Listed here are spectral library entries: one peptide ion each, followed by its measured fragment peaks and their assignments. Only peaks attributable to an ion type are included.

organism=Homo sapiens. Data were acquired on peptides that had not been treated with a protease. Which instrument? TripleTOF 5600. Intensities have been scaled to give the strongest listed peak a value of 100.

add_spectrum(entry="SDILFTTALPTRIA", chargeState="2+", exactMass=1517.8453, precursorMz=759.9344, ions={1203.697: (19, "y11"), 1090.650: (100, "y10"), 943.569: (99, "y9"), 842.503: (20, "y8"), 741.467: (63, "y7"), 670.419: (32, "y6"), 557.346: (95, "y5"), 540.320: (13, "y5-NH3"), 468.289: (10, "internal-LPTR"), 429.230: (12, "b4"), 355.215: (11, "internal-PTR"), 316.150: (26, "b3"), 203.068: (13, "b2")})
Match confidence: almost certain